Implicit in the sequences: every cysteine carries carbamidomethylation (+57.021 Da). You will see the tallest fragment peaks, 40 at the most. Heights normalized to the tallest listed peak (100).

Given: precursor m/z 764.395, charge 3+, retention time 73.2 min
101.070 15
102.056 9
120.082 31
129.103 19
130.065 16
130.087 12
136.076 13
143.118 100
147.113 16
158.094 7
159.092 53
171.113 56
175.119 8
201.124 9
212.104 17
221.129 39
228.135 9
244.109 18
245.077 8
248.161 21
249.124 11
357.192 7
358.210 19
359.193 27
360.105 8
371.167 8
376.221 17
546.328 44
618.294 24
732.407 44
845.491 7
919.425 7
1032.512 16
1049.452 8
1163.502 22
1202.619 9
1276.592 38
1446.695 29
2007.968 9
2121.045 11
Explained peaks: 147.11: y1; 248.16: y2; 376.22: y3; 546.33: y5; 732.41: y6; 845.49: y7; 2007.97: y17; 2121.05: y18; 171.11: b2; 1202.62: b11; 1446.70: b13; 129.10: y1-H2O; 130.09: y1-NH3; 358.21: y3-H2O; 359.19: y3-NH3; 143.12: a2; 201.12: int(TV); 228.14: int(LN); 244.11: int(WG); 245.08: int(DE); 357.19: int(IWG); 360.11: int(DED); 101.07: immonium Q; 102.06: immonium E; 120.08: immonium F; 159.09: immonium W
Proposed sequence: AVLNTVRDFADEDIWGIQTK
Est. probability: 0.90
Elemental formula: C102H159N27O33; Calculated monoisotopic mass: 2290.1594 Da; Matched intensity: 72%; Bond coverage: 9 of 19; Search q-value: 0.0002; Order not fixed by the main ion series: A1-V2, N4-D11, E12-D13, G16-I17

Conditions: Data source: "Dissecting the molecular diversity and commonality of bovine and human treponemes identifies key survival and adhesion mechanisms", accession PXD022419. Sample details: material: cell pellet. The digesting enzyme was trypsin. Acquisition instrument: Q Exactive.